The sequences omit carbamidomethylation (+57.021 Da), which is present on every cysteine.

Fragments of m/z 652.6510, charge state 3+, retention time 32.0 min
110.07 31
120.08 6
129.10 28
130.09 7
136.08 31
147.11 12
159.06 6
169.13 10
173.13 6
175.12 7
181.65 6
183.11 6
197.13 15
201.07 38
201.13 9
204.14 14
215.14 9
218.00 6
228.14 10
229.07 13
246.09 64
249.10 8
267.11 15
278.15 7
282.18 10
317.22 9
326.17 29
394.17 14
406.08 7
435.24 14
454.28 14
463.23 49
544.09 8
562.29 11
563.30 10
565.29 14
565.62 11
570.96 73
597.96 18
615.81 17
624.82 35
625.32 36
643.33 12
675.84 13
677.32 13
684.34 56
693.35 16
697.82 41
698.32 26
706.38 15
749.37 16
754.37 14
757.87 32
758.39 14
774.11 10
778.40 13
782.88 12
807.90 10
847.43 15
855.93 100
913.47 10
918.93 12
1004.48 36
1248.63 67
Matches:
- MNPVEHPFGGGNHQHIGK: 90%
Chemical formula: C85H126N28O24S
Calculated mass: 1954.9220 Da
Precursor error: +4.7 ppm
Explained intensity: 49%
Taxon: Homo sapiens
Neutral mass: 1954.931 Da
Stretches of unproven order: M1-N2, P3-V4, P7-Q14
Peak annotations: 110.07: imm(H), 120.08: imm(F), 129.10: y1-H2O, 130.09: y1-NH3, 147.11: y1, 204.14: y2, 229.07: b2-NH3, 246.09: b2, 317.22: y3, 326.17: int. PVE, 454.28: y4, 463.23: int. PVEH, 570.96: y16+++, 624.82: y12++, 625.32: y12++ M+1, 693.35: y13++, 757.87: y14++, 855.93: y16++, 1248.63: y12

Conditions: The sample is from Homo sapiens. Ions fragmented via HCD.